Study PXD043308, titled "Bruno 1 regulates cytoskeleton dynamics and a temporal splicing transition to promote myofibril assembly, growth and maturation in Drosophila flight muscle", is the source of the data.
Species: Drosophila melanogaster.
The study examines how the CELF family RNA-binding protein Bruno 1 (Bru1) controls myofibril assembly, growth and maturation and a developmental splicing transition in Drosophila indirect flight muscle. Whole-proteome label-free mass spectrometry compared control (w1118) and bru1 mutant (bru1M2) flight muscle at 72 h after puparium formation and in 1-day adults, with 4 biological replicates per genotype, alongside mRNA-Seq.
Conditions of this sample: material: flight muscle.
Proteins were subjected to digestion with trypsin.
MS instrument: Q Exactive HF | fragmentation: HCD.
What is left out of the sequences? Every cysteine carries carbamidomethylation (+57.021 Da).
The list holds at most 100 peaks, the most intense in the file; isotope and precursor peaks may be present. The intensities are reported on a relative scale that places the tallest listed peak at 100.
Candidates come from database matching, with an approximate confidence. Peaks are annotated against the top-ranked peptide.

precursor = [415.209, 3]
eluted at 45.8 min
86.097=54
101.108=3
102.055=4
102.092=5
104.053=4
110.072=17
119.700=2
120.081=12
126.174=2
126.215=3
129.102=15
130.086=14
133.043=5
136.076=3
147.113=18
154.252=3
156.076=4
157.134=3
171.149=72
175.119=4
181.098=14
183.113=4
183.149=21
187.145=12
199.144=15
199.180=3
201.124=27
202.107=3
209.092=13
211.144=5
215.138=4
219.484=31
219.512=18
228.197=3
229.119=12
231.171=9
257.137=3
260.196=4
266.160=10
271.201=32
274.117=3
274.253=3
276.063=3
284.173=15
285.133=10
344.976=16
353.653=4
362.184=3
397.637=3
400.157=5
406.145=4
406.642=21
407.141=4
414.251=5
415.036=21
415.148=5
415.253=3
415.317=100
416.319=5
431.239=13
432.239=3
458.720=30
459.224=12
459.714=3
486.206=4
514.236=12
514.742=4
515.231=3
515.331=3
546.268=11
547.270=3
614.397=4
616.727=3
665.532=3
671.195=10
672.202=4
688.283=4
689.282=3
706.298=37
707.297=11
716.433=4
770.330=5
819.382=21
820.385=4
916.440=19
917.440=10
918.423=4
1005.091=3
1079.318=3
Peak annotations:
147.113,y1 +K
284.173,y2 +H
431.239,y3 +F
546.268,y4 +D
706.298,y5 +C
353.653,y5++
819.382,y6 +L
916.440,y7 +P
458.720,y7++
199.144,b2 +VV
129.102,y1-H2O
130.086,y1-NH3
266.160,y2-H2O
688.283,y5-H2O
514.236,y8-H2O++
171.149,a2
183.149,int PL-CO
201.124,int VE-CO
211.144,int PL
229.119,int VE
276.063,int CD
285.133,int FH
486.206,int PLCD
770.330,int PLCDFH
86.097,immonium L/I
101.108,immonium K
102.055,immonium E
110.072,immonium H
120.081,immonium F
133.043,immonium C(cam)
432.239,y3 M+1
459.224,y7++ M+1
514.742,y8-H2O++ M+1
547.270,y4 M+1
707.297,y5 M+1
820.385,y6 M+1
917.440,y7 M+1
Proposed peptide: VVEPLCDFHK, probability 99%
PTMs: only the fixed ones | Formula: C56H86N14O16S | Calculated mass: 1242.6067 Da | Intensity explained: 55% | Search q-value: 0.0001 | From protein: GMP synthase (glutamine-hydrolyzing) (bur, Q8WSN4) | Residues: 396-405